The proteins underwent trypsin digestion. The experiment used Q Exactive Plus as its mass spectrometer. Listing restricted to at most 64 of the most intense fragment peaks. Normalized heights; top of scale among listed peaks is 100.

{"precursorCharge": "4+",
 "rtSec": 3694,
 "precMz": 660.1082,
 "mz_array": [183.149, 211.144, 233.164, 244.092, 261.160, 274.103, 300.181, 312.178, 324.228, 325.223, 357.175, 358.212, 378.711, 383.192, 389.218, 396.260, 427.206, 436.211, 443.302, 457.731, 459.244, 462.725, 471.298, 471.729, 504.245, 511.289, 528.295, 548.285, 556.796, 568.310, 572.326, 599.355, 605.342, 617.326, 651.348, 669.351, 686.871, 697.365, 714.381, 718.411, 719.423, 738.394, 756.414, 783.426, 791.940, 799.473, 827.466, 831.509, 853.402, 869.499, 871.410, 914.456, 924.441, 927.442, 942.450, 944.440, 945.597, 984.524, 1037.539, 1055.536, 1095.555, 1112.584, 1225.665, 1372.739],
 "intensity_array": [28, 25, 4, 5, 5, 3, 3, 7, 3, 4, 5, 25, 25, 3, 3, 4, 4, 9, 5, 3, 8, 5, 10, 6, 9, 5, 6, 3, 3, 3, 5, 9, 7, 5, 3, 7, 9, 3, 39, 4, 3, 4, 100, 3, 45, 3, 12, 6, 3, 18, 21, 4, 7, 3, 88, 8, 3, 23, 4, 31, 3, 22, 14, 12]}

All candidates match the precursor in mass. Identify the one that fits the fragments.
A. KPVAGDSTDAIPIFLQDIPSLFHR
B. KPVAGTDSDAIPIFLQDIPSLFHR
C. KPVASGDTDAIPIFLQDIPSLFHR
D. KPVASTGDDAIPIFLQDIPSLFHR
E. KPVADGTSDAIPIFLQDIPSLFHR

Candidate E. Per candidate, the matched b and y ions number 22 for A, 22 for B, 21 for C, 21 for D and 24 for E.

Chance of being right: 0.99
Ion assignments: 756.414 [y6+], 942.450 [b10+], 791.940 [y13++], 714.381 [internal-PIFLQD], 1055.536 [b11+], 183.149 [internal-IP-CO], 211.144 [internal-IP], 378.711 [y6++], 358.212 [internal-PIF], 984.524 [y8+], 1112.584 [y9+], 871.410 [b9+], 869.499 [y7+], 1225.665 [y10+], 1372.739 [y11+], 471.298 [internal-IPIF], 686.871 [y11++], 504.245 [internal-FLQD], 436.211 [b9++], 599.355 [internal-PIFLQ], 459.244 [y3+], 312.178 [y2+], 924.441 [b10-H2O+], 669.351 [b7+], 528.295 [y13+++], 471.729 [b10++], 244.092 [internal-QD], 572.326 [y4+], 357.175 [internal-LQD], 261.160 [internal-IF], 462.725 [b10-H2O++], 511.289 [b5+], 325.223 [b3+], 233.164 [internal-IF-CO], 914.456 [a10+], 427.206 [b9-H2O++], 396.260 [b4+], 783.426 [y13-NH3++], 324.228 [internal-IPI], 556.796 [y9++], 274.103 [internal-DGT], 853.402 [b9-H2O+], 1095.555 [y9-NH3+], 389.218 [internal-FLQ], 651.348 [b7-H2O+], 548.285 [y9-NH3++], 568.310 [b6+], 383.192 [internal-PVAD]